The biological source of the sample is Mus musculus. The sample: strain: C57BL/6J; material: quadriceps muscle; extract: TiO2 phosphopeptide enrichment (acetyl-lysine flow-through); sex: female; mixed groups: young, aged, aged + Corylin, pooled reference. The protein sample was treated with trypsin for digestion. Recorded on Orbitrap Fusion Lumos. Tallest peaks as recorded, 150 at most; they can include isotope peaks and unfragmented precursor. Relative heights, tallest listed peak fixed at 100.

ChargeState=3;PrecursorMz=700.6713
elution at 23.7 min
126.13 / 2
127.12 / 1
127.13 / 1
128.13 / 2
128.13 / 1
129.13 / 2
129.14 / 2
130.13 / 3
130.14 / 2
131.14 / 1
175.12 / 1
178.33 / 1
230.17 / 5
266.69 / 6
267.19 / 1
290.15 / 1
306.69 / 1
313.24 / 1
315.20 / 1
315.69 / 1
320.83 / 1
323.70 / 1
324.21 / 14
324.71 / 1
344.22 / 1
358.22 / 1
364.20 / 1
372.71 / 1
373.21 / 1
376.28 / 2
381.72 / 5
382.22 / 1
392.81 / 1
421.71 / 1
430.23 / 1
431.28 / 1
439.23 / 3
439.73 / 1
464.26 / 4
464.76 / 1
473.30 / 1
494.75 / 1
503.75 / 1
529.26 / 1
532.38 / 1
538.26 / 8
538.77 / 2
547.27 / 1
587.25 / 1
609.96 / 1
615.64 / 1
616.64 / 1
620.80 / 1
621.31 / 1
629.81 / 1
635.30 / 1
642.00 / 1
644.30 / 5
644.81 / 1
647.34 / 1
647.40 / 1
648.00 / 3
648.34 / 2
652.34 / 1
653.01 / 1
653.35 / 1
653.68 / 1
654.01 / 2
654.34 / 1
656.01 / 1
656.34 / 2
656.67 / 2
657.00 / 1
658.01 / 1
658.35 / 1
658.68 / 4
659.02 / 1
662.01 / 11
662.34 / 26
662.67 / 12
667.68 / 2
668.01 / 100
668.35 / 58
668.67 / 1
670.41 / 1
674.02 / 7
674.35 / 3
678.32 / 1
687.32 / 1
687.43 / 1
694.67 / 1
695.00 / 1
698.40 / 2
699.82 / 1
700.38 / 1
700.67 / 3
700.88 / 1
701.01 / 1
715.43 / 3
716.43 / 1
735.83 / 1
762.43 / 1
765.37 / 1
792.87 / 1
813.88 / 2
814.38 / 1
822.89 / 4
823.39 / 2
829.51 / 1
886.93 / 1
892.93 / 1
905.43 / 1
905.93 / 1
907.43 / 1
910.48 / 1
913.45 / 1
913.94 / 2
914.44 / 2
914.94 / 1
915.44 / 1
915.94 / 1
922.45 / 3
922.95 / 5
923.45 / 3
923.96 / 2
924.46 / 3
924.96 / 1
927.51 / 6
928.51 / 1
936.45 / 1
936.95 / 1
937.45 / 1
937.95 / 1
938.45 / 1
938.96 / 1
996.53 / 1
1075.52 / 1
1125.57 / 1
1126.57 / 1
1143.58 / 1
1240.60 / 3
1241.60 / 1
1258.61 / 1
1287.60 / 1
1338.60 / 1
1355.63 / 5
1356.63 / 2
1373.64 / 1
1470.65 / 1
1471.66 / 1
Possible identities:
#1 (+229.16)-SRLEPDS(+79.97)EDDDRK(+229.16) (99%)
PTMs: a TMT 6/10/11-plex tag on the N-terminus, phosphorylation on S7 and a TMT 6/10/11-plex tag on K13
Formula: C77[13C]8H141N22[15N]2O35P
Intensity explained: 68%
Bonds covered: 9 of 12
Protein match: Unconventional myosin-XVIIIa (Myo18a, A0A4Y5WWJ7)
Location: 2242-2254
Neutral mass: 2098.992 Da
Interpreted peaks:
ion	m/z
tag reporter	126.13
tag reporter	127.12
tag reporter	127.13
tag reporter	128.13
tag reporter	128.13
tag reporter	129.13
tag reporter	129.14
tag reporter	130.13
tag reporter	130.14
tag reporter	131.14
tag ion	230.17
y(2)++	266.69
y(2)++ 13C	267.19
y(3)-H2O++	315.20
y(3)-NH3++	315.69
y(3)++	324.21
y(3)++ 13C	324.71
b(4)++	358.22
y(4)-H2O++	372.71
y(4)-NH3++	373.21
y(1)	376.28
y(4)++	381.72
y(4)++ 13C	382.22
y(5)-H2O++	430.23
y(5)++	439.23
y(5)++ 13C	439.73
b(6)++	464.26
b(6)++ 13C	464.76
b(2)	473.30
y(6)-H2O++	494.75
y(6)++	503.75
y(2)	532.38
y(7)-H3PO4++	538.26
y(7)-H3PO4++ 13C	538.77
y(7)++	587.25
b(9)-H3PO4++	620.80
b(9)-H3PO4++ 13C	621.31
y(9)-H3PO4++	644.30
y(9)-H3PO4++ 13C	644.81
y(3)	647.40
parent-H3PO4+++	668.01
parent-H3PO4+++ 13C	668.35
b(10)-H3PO4++	678.32
a(4)	687.43
parent-H2O+++	694.67
parent-H2O+++ 13C	695.00
b(4)-NH3	698.40
parent+++	700.67
parent+++ 13C	701.01
b(4)	715.43
b(4) 13C	716.43
b(11)-H3PO4++	735.83
y(4)	762.43
y(11)-H3PO4++	765.37
b(12)-H3PO4++	813.88
b(12)-H3PO4++ 13C	814.38
b(6)-NH3	910.48
b(6)	927.51
b(6) 13C	928.51
b(7)-H3PO4	996.53
y(7)-H3PO4	1075.52
b(8)-H3PO4	1125.57
b(8)-H3PO4 13C	1126.57
b(9)-H3PO4	1240.60
b(9)-H3PO4 13C	1241.60
y(9)-H3PO4	1287.60
b(10)-H3PO4	1355.63
b(10)-H3PO4 13C	1356.63
b(11)-H3PO4	1470.65
b(11)-H3PO4 13C	1471.66